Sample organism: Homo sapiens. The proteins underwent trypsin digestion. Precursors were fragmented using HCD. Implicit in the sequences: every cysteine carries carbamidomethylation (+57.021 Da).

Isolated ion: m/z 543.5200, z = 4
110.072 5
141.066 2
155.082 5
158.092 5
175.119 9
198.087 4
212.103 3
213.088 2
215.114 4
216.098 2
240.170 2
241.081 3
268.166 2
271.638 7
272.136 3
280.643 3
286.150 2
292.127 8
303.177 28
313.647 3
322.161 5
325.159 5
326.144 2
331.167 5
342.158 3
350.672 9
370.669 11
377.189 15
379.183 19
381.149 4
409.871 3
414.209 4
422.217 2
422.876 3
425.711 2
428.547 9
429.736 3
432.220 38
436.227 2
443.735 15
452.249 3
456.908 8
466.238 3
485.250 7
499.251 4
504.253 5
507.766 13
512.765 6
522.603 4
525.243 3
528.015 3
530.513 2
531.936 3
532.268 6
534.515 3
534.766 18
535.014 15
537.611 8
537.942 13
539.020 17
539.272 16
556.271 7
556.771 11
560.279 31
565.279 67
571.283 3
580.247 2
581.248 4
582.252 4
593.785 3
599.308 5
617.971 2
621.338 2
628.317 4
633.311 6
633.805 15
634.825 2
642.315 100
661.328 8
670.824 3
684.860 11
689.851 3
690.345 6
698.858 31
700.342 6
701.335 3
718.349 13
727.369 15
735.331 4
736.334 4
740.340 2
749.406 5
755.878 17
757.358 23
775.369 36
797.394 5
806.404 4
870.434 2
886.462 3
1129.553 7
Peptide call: (pyro)-QGRPKAQHQDPGLGGTQEGAR, almost certain, 99%
Modified residues: cyclisation to pyroglutamate on the N-terminus | Molecular formula: C89H143N33O31 | Calculated monoisotopic mass: 2170.0628 Da | Mass error: -5.5 ppm | Protein's organism: Homo sapiens
Identified fragments: 110.072 [imm H], 141.066 [a2+], 155.082 [int(PG)], 158.092 [y1-NH3+], 175.119 [y1+], 198.087 [int(GGT-H2O)], 213.088 [int(DP)], 216.098 [int(GGT)], 268.166 [int(PGL)], 271.638 [y5-H2O++], 280.643 [y5++], 286.150 [y3-NH3+], 303.177 [y3+], 322.161 [y6-H2O++], 325.159 [b3+], 331.167 [y6++], 350.672 [y7-H2O++], 377.189 [b10+++], 379.183 [y8-H2O++], 381.149 [int(HQD)], 414.209 [y4-H2O+], 422.217 [b4+], 428.547 [b12+++], 432.220 [y4+], 443.735 [b8++], 466.238 [b13+++], 485.250 [b14+++], 499.251 [b9-NH3++], 504.253 [b15+++], 507.766 [b9++], 512.765 [y11-H2O++], 537.942 [b16+++], 539.020 [p-H2O++++], 539.272 [p-NH3++++], 556.271 [b10-H2O++], 556.771 [b10-NH3++], 560.279 [y5+], 565.279 [b10++], 633.311 [b12-H2O++], 633.805 [b12-NH3++], 642.315 [b12++], 661.328 [y6+], 689.851 [b13-H2O++], 690.345 [b13-NH3++], 698.858 [b13++], 700.342 [y7-H2O+], 718.349 [y7+], 727.369 [b14++], 749.406 [b7+], 755.878 [b15++], 757.358 [y8-H2O+], 775.369 [y8+], 797.394 [b16-H2O++], 806.404 [b16++], 870.434 [b17++], 886.462 [b8+], 1129.553 [b10+]